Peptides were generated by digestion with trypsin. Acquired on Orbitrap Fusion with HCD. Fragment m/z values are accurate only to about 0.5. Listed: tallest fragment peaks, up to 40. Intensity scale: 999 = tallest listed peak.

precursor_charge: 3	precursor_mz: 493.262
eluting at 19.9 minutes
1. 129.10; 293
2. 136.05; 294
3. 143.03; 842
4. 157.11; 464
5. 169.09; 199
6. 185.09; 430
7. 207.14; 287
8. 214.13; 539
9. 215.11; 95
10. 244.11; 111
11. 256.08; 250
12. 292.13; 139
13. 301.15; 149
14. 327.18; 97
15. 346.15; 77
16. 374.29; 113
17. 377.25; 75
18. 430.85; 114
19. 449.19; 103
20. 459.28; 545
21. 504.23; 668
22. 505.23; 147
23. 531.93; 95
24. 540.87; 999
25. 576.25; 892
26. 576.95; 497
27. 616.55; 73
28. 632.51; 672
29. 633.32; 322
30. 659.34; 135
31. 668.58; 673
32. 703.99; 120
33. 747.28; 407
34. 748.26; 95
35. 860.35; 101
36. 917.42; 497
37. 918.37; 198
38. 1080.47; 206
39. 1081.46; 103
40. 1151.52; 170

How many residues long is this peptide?
15 amino acid residues.

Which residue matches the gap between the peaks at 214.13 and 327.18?
Observed 113.05, residue mass 113.08, matched to leucine or isoleucine (L/I).

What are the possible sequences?
1. AAALAYGLDKGTGNR [0.99]

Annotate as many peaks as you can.
540.87	y10^2+
576.25	y11^2+
143.03	b2
668.58	y13^2+
632.51	y12^2+ or y6
504.23	y5
459.28	y9^2+
214.13	b3
917.42	y9
157.11	y1-H2O
747.28	y7
136.05	immonium Y
1080.47	y10
918.37	y9 13C
1151.52	y11
505.23	y5 13C
659.34	y13-H2O^2+
703.99	y14^2+
430.85	y8^2+
374.29	y7^2+
1081.46	y10 13C
860.35	y8
327.18	b4
748.26	y7 13C
531.93	y10-H2O^2+
346.15	y3

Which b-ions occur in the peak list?
b2, b3 and b4.

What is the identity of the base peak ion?
m/z 540.87 is identified as y10^2+, representing the last 10 residues (YGLDKGTGNR), charge 2+.